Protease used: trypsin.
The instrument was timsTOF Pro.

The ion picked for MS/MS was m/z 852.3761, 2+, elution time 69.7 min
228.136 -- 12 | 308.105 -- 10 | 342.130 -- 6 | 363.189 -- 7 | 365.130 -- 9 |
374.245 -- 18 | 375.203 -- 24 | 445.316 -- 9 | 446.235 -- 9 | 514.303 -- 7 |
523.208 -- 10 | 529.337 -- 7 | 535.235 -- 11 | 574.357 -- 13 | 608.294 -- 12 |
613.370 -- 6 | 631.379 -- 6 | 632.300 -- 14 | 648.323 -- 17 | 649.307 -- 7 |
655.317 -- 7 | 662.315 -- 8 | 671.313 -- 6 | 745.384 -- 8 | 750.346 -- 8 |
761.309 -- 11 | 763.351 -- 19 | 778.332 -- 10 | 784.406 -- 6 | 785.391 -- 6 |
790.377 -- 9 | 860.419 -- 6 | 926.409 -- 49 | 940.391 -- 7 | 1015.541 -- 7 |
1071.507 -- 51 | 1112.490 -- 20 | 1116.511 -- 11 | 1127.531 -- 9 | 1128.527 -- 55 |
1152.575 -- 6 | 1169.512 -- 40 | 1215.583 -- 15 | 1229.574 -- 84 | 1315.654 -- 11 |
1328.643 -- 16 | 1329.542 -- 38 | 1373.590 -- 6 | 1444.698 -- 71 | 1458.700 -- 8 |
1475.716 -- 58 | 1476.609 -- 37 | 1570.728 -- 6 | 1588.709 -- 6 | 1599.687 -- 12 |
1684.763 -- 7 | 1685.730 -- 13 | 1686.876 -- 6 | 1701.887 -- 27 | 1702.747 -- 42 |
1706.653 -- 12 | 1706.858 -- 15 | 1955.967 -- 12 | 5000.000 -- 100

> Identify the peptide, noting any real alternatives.
  NLFC[+57.0215]GWYDADLSDK (prob. 99%)

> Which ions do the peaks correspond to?
228.136: b2, 365.130: int. FC[+57.0215]G, 375.203: b3, 535.235: b4, 648.323: y6, 761.309: b6-NH3, 763.351: y7, 778.332: b6, 926.409: y8, 1112.490: y9, 1169.512: y10, 1329.542: y11, 1476.609: y12

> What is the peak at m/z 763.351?
Ion y7 is the peak at m/z 763.351: the last 7 residues (DADLSDK), charge 1+.

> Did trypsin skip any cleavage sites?
None.